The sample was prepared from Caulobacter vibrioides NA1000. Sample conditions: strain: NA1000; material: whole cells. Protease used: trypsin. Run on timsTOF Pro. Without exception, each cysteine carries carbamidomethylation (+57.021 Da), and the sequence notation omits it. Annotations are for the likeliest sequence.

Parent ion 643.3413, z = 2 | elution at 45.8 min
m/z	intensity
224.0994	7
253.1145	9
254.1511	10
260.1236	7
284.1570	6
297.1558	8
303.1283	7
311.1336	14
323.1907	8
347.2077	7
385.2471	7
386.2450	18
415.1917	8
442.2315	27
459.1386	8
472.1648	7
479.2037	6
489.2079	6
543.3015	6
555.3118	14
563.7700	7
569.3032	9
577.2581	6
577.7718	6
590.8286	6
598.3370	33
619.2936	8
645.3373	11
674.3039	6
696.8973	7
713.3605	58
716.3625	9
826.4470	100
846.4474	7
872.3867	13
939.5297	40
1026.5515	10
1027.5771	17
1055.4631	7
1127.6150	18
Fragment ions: y4 (598.34); y5 (713.36); y6 (826.45); y7 (939.53); y8 (1026.55); y9 (1127.62); b3 (260.12); y10-H2O++ (590.83); b5-H2O (442.23); b6-H2O (555.31)
Candidate: SATSILDYIFR
Assignment confidence: 99%
Modified residues: none | Calculated monoisotopic mass: 1284.6714 Da | Mass error: -2.6 ppm | Share of listed intensity explained: 55% | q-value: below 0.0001 | Species: Caulobacter vibrioides | Order taken from the database: S1-A2, Y8-R11